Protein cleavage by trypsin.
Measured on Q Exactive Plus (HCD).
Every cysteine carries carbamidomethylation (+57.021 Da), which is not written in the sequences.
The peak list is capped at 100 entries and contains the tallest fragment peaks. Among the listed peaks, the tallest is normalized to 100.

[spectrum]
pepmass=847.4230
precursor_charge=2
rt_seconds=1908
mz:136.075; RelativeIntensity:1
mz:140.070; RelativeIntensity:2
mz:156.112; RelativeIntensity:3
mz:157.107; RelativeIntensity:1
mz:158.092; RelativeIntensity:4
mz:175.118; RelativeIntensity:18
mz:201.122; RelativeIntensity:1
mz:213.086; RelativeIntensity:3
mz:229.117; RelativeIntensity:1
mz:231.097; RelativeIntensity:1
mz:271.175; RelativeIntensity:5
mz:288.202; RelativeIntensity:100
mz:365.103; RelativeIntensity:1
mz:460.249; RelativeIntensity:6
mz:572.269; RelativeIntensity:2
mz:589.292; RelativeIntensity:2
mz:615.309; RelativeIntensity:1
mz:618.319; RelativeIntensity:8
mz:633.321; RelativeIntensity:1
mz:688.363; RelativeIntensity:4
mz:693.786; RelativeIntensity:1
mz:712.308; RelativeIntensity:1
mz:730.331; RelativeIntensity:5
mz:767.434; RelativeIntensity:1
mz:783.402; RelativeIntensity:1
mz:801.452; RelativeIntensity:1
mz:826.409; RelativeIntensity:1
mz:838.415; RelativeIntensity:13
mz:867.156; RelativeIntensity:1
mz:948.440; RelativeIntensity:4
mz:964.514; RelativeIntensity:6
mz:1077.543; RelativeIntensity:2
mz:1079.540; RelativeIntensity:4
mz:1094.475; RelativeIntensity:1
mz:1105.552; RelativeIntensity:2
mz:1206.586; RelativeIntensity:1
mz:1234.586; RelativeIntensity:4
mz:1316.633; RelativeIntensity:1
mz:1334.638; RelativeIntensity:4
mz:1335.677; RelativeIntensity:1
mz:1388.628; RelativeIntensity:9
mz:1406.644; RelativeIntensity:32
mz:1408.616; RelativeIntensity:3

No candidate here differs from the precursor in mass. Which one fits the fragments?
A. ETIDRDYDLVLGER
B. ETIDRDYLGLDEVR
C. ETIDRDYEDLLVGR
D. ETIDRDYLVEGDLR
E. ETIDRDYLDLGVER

Option D. b and y ion matches: 8 for A, 9 for B, 8 for C, 15 for D and 11 for E.

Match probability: 0.99
Peak identities: y2 (288.20); b12 (1406.64); y1 (175.12); p-18^2 (838.42); b12-18 (1388.63); y10^2 (618.32); y8 (964.51); y4 (460.25); y2-17 (271.18); b6 (730.33); b10 (1234.59); y9 (1079.54); y1-17 (158.09); y6 (688.36); b2-18 (213.09); y5-17 (572.27); b9 (1105.55); y5 (589.29); y7 (801.45); ID internal (229.12); b5 (615.31); b2 (231.10); ID-28 internal (201.12); y1-18 (157.11); Y immonium (136.08)